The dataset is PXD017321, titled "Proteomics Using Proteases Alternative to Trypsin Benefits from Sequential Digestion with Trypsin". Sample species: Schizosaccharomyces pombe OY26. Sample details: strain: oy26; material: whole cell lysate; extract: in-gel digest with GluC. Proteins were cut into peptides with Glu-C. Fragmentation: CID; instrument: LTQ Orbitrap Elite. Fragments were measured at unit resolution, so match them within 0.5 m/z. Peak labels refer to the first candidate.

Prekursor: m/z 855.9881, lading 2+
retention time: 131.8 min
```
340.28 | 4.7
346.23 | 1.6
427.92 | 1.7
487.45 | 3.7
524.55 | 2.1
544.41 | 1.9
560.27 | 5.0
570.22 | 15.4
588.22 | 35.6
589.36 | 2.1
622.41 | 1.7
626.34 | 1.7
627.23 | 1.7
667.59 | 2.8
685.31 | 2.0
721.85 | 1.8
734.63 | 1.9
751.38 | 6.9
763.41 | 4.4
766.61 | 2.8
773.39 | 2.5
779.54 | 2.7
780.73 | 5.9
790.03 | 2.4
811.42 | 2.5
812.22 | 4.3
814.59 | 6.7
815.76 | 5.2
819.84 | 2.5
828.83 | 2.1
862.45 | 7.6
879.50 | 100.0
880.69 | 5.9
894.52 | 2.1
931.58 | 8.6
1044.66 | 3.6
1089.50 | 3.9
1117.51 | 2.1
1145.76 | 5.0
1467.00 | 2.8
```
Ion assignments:
ion	m/z
y3	346.23
y5	622.41
b6	667.59
b7	780.73
y7-H2O	814.59
b8	879.50
b8 iso1	880.69
y8	931.58
y9	1044.66
Best hit: LIQNVVLVPIEFTPE - 90%
Chemical formula: C81H131N17O23 | Monoisotopic mass: 1709.9604 Da | Backbone bonds with an ion: 5 of 14 | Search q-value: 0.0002 | Protein: Long-chain-fatty-acid--CoA ligase 1 (lcf1, O60135) | Position in protein: 633-647 | Protein's organism: Schizosaccharomyces pombe | Measured neutral mass: 1709.962 Da | Order taken from the database: L1-V6, P9-I10, E11-F12, T13-E15